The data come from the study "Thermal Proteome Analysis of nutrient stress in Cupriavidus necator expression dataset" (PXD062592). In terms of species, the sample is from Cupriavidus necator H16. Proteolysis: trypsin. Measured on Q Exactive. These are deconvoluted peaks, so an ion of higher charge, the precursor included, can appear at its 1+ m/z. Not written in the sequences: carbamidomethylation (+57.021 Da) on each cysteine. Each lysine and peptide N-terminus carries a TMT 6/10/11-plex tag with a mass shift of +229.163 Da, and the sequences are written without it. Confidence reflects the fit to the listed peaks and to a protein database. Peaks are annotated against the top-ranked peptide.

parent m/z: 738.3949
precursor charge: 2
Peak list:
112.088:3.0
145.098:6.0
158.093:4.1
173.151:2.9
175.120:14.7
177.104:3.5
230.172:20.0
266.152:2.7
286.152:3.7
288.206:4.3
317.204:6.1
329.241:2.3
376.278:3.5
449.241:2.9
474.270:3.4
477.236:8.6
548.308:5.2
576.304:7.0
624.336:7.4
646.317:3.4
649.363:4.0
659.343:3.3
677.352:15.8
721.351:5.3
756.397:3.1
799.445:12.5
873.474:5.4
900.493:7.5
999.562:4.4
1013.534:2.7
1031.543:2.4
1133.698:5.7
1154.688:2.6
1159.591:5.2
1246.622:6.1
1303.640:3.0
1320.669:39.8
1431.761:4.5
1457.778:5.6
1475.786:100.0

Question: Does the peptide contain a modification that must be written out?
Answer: Modifications to report: none.

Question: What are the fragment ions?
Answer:
175.120 y(1) +R
799.445 y(9)
900.493 y(10) +T
999.562 y(11) +V
1159.591 y(12) +C
317.204 b(1) +S
477.236 b(2) +C
576.304 b(3) +V
677.352 b(4) +T
873.474 b(6) +PV
1031.543 b(8) +SA
158.093 y(1)-NH3
286.152 y(3)-NH3
659.343 b(4)-H2O
756.397 b(5)-H2O
1013.534 b(8)-H2O
449.241 a(2)
548.308 a(3)
1475.786 prec
112.088 R-NH3 immonium
230.172 intact tag

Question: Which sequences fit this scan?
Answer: SCVTPVSAAAGAR (confidence 99%)